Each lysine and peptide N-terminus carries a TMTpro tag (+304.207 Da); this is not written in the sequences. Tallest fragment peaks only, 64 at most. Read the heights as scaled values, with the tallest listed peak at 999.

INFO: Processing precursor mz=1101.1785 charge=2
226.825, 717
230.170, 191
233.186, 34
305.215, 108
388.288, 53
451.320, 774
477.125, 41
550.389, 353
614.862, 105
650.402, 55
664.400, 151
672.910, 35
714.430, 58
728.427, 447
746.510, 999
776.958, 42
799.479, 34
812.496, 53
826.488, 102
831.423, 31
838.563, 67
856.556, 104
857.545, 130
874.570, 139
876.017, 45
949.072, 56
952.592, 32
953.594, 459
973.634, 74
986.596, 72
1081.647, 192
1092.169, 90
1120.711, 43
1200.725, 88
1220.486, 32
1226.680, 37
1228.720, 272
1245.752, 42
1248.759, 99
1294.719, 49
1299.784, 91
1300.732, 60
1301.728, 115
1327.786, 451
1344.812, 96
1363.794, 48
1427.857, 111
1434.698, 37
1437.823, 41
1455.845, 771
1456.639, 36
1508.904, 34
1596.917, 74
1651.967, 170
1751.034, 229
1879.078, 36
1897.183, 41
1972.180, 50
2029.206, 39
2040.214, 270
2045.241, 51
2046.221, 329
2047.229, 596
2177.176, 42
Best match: TKDQFVQPVVK (0.99)
Calculated mass: 2200.3401 Da | Error: +1.1 ppm | Cleavages seen: 9 of 10 | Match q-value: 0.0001 | Observed mass: 2200.342 Da | Order taken from the database: T1-K2
Matched peaks:
746.510 → y(4)
451.320 → y(1)
1455.845 → b(7)
953.594 → b(3)
1327.786 → b(6)
728.427 → b(7) 2+
550.389 → y(2)
1228.720 → b(5)
1751.034 → b(10)
1081.647 → b(4)
1651.967 → b(9)
664.400 → b(6) 2+
874.570 → y(5)
857.545 → y(5)-NH3
1427.857 → a(7)
305.215 → intact tag
614.862 → b(5) 2+
826.488 → b(9) 2+
1248.759 → y(8)
1299.784 → a(6)
1092.169 → p-H2O 2+
1200.725 → a(5)
973.634 → y(6)
838.563 → b(2)
1363.794 → y(9)
876.017 → b(10) 2+
1120.711 → y(7)
776.958 → b(8) 2+
1437.823 → b(7)-H2O

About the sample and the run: enzyme=trypsin. Instrument for these spectra: Orbitrap Fusion Lumos.